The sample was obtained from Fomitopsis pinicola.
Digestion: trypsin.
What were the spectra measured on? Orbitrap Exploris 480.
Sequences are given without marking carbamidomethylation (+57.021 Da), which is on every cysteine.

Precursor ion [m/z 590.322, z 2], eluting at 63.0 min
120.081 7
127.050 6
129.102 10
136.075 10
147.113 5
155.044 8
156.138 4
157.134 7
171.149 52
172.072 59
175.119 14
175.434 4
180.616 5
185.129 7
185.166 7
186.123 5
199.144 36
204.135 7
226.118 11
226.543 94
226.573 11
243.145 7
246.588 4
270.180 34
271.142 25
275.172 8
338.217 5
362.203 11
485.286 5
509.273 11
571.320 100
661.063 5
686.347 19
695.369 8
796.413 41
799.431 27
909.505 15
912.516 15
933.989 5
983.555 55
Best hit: GNVITSVFSAGK
Reliability: confident
Monoisotopic mass: 1178.6295 Da
Matched intensity: 30%
Observed mass: 1178.629 Da
Peak annotations: 147.113 is y1, 204.135 is y2, 275.172 is y3, 362.203 is y4, 509.273 is y5, 695.369 is y7, 796.413 is y8, 909.505 is y9, 172.072 is b2, 271.142 is b3, 129.102 is y1-18, 186.123 is y2-18, 155.044 is b2-17, 243.145 is a3, 120.081 is F immonium